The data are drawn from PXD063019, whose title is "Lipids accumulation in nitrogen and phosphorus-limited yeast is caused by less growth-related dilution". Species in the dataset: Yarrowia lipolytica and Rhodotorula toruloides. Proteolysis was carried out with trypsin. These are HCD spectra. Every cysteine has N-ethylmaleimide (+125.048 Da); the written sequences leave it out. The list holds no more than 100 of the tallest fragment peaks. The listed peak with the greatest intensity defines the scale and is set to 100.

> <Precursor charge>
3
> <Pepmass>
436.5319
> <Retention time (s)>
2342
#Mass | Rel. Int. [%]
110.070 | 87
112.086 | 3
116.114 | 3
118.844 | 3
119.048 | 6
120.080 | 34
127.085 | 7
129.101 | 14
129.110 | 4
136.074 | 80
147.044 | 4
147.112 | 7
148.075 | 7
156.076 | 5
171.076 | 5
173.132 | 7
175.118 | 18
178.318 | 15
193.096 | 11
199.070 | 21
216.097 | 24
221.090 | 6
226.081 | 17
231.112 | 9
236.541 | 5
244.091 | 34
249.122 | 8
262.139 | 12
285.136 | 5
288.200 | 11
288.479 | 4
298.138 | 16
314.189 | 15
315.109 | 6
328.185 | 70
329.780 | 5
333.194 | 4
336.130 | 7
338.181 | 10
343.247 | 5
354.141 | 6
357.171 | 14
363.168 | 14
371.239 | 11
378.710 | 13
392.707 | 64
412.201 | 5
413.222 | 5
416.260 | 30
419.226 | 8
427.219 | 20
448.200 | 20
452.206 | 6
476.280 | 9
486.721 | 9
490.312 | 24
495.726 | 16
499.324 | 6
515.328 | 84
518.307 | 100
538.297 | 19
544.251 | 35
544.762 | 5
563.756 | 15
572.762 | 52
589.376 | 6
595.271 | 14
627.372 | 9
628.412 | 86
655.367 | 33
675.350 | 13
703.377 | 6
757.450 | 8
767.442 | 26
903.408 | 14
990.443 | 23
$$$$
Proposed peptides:
1) YGPSCHSLYR (99%)
Molecular formula: C58H82N16O17S; Calculated monoisotopic mass: 1306.5765 Da; Share of listed intensity explained: 30%; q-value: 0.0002; Neutral mass: 1306.574 Da; Residues whose order the peaks leave open: S7-L8
Fragment annotation: imm H (110.07), imm R-NH3 (112.09), imm Y (136.07), y(1) (175.12), a(2) (193.10), b(2) (221.09), y(2) (338.18), y(8)+++ (363.17), y(6)++ (452.21), y(7)-H2O++ (486.72), y(7)++ (495.73), y(4) (538.30), y(8)++ (544.25), y(9)-H2O++ (563.76), y(9)++ (572.76), y(5) (675.35), y(6) (903.41), y(7) (990.44)